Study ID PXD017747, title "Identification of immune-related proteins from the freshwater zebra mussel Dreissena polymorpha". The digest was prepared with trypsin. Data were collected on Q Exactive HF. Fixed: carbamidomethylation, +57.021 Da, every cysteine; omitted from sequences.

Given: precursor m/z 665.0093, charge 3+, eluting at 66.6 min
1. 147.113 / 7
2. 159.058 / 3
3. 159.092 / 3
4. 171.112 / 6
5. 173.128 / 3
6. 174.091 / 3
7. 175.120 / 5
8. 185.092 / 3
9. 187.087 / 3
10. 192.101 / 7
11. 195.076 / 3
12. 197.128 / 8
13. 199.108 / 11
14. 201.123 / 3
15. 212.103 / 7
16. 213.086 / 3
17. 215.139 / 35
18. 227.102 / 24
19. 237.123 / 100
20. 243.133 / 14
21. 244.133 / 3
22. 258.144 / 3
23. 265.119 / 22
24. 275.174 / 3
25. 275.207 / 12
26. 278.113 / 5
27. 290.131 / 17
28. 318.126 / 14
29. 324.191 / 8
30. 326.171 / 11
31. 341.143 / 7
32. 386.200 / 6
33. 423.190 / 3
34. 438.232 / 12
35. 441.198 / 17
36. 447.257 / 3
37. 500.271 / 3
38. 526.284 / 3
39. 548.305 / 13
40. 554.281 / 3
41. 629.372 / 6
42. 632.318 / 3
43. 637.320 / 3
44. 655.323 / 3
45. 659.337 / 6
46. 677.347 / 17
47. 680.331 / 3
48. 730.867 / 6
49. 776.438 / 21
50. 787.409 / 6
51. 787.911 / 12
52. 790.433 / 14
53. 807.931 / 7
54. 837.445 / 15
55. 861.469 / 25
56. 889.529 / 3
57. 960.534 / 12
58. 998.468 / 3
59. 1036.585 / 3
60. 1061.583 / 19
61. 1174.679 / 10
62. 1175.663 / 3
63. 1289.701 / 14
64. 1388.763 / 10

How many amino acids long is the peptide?
A total of 18 residues.

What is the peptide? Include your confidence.
TYNPEVDLTVAIETGDKK
Certainty: 0.99
Also possible: none found

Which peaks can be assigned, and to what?
m/z 147.11: y1
m/z 275.21: y2
m/z 447.26: y4
m/z 548.31: y5
m/z 677.35: y6
m/z 790.43: y7
m/z 861.47: y8
m/z 960.53: y9
m/z 1061.58: y10
m/z 1174.68: y11
m/z 1289.70: y12
m/z 1388.76: y13
m/z 807.93: y15^2
m/z 265.12: b2
m/z 237.12: a2
m/z 659.34: precursor-NH3^3
m/z 171.11: internal VA
m/z 173.13: internal TV-CO
m/z 197.13: internal LT-H2O
m/z 199.11: internal PE-CO
m/z 201.12: internal TV
m/z 212.10: internal NP
m/z 215.14: internal LT
m/z 227.10: internal PE
m/z 243.13: internal IE
m/z 278.11: internal YN
m/z 326.17: internal PEV
m/z 441.20: internal PEVD
m/z 554.28: internal PEVDL

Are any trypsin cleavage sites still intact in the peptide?
Cleavage did not occur after K17; the total is 1.